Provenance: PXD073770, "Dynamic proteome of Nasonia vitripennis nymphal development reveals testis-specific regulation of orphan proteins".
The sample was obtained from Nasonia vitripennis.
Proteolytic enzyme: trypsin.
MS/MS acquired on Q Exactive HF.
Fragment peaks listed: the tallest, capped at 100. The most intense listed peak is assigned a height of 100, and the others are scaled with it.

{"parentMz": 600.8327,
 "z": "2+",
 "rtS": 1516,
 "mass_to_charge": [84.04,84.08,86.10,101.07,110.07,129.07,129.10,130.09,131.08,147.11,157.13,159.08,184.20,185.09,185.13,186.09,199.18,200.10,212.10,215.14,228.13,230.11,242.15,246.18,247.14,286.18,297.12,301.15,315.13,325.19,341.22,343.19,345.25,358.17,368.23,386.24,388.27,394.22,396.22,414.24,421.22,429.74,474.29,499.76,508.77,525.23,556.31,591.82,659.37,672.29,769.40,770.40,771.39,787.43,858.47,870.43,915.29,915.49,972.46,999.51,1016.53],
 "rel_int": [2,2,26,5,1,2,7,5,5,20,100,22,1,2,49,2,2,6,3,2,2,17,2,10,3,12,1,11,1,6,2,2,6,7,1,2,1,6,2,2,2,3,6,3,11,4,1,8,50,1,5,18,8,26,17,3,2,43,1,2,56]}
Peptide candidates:
#1 AITGAQGQEVVK - confident, 99%
Calculated mass: 1199.6510 Da; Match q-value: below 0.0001; Source protein: transketolase (100115215, A0A7M7G1J0); Protein positions: 264-275; Measured neutral mass: 1199.651 Da; Order taken from the database: A1-I2, G7-Q8
Peak identities: a2 at 157.13, y10 at 1016.53, y6 at 659.37, b2 at 185.13, y9 at 915.49, L/I immonium at 86.10, y7 at 787.43, int TG at 159.08, y1 at 147.11, y7-NH3 at 770.40, y8 at 858.47, int TGA at 230.11, b3 at 286.18, y10++ at 508.77, y2 at 246.18, precursor-H2O++ at 591.82, int TGAQ at 358.17, y1-H2O at 129.10, y4 at 474.29, int AQ at 200.10, y3 at 345.25, b4-H2O at 325.19, y7++ at 394.22, Q immonium at 101.07, int TG-CO at 131.08, y1-NH3 at 130.09, y10-H2O++ at 499.76, y8++ at 429.74, int TGA-H2O at 212.10, y10-NH3 at 999.51, E-H2O immonium at 84.04, int GA at 129.07, y8-NH3++ at 421.22, K-NH3 immonium at 84.08, b5-H2O at 396.22, int QG at 186.09, b4 at 343.19, int IT at 215.14, int GQE-H2O at 297.12, y11-H2O++ at 556.31, int GQE at 315.13